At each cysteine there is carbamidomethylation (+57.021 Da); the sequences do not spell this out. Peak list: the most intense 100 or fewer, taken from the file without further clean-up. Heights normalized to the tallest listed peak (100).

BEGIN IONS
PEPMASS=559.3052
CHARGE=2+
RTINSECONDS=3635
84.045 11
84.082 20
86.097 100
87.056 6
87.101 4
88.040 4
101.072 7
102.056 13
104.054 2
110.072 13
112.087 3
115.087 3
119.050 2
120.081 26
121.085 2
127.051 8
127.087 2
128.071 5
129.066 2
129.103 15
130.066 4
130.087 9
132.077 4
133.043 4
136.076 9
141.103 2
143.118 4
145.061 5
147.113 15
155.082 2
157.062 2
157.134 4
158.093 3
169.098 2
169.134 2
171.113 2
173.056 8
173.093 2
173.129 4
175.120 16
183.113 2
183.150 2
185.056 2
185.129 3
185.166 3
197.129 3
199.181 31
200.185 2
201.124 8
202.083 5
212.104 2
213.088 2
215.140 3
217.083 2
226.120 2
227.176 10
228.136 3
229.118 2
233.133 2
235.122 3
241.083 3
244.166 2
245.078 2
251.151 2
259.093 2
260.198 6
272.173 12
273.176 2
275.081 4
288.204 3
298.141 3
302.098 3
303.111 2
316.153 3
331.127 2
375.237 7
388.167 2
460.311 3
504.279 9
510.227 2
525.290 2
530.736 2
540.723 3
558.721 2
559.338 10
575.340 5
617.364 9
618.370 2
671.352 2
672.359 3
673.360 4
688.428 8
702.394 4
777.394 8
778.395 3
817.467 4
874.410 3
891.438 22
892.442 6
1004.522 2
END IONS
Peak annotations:
  175.12 y1
  288.20 y2
  375.24 y3
  504.28 y4
  617.36 y5
  777.39 y6
  891.44 y7
  1004.52 y8
  227.18 b2
  158.09 y1-NH3
  874.41 y7-NH3
  199.18 a2
  388.17 internal LNC
  84.05 imm E-H2O
  86.10 imm L/I
  87.06 imm N
  102.06 imm E
  112.09 imm R-NH3
  133.04 imm C(cam)
  87.10 imm L/I isotope
  200.19 a2 isotope
  618.37 y5 isotope
  778.40 y6 isotope
  892.44 y7 isotope
Peptide call: LLNCLESLR
Certainty: almost certain, 99%
Other possibilities: nothing close
PTMs: only the fixed ones; Chemical formula: C47H84N14O15S; Calculated mass: 1116.5961 Da; Precursor mass error: -0.3 ppm; Intensity explained: 45%; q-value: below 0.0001; Source protein: Protein diaphanous homolog 2 (DIAPH2, O60879); Residues: 179-187; Taxon: Homo sapiens; Neutral mass: 1116.596 Da; Order not shown by the fragments: none
Likely co-fragmented peptide: GDEELDSLIK, charge 2, m/z 559.78; its peaks: y1 147.11, b2 173.06, y2 260.20, b3 302.10, y4 460.31, y5 575.34, y6 688.43, y7 817.47

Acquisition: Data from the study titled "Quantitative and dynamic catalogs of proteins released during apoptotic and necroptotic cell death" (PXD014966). The sample comes from Homo sapiens. Sample conditions: time: 1 h; method: label-free. Digestion: trypsin. Peptides were fragmented with HCD.